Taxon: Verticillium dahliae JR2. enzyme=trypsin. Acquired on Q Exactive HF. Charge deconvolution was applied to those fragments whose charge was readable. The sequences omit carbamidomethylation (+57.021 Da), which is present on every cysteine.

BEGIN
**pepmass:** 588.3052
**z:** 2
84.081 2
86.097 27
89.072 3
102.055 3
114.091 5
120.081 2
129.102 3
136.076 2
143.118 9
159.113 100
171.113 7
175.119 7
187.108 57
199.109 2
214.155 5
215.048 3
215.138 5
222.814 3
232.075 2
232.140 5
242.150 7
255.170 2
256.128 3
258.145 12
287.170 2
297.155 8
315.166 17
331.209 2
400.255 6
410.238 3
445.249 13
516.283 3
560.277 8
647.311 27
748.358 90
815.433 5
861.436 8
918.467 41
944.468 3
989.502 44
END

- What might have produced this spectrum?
    SVAGITSDNVGR (99%)

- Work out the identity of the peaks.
  y1 +R (175.119); y2 +G (232.140); y3 +V (331.209); y4 +N (445.249); y5 +D (560.277); y6 +S (647.311); y7 +T (748.358); y8 +I (861.436); y9 +G (918.467); y10 +A (989.502); b2 +SV (187.108); b3 +A (258.145); b4 +G (315.166); b10 (944.468); b4-H2O (297.155); b5-H2O (410.238); a2 (159.113); a4 (287.170); int. VA-CO (143.118); int. VA (171.113); int. IT (215.138); int. AGI (242.150); Imm-L/I (86.097)

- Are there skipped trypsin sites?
  No, none.

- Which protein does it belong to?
  Aspartate aminotransferase (BJF96_g1275, A0AA45APW3), residues 412 to 423 (other genes whose proteins hold it: 1).

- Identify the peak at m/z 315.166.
  m/z 315.166 = b4; the first 4 residues (SVAG), charge 1+.